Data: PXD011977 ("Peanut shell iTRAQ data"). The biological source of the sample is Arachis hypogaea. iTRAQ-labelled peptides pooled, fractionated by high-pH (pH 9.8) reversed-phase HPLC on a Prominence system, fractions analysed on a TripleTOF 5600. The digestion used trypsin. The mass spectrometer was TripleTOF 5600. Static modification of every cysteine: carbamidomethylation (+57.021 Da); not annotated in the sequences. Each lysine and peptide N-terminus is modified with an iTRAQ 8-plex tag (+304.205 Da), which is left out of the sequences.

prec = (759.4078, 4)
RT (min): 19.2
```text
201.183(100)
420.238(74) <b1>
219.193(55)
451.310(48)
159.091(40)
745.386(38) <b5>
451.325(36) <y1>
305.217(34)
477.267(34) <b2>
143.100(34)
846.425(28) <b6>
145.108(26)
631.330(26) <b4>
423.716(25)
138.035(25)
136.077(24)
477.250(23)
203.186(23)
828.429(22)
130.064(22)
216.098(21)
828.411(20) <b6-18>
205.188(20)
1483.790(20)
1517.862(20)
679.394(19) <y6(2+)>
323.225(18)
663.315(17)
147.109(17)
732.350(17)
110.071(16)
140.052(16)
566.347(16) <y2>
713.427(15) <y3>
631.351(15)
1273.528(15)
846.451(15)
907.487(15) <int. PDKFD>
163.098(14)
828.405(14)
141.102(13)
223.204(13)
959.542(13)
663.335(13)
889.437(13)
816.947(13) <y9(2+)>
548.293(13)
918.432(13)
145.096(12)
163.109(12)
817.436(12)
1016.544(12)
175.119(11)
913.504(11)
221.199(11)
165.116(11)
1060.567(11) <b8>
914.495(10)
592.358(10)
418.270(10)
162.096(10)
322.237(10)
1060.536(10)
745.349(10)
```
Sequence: N[+0.9840]GPGNTLTNLDSSTPDKFDK
How sure: high
Lower-ranked matches: nothing close
Elemental formula: C110[13C]21H212N33[15N]3O45; Calculated monoisotopic mass: 3033.6023 Da; Error: -0.1 ppm; Explained intensity: 25%; Cleavages seen: 11 of 19; Protein: Peroxidase (Ahy_A04g020871, A0A445DIR8); Protein positions: 245-264; Species: Arachis hypogaea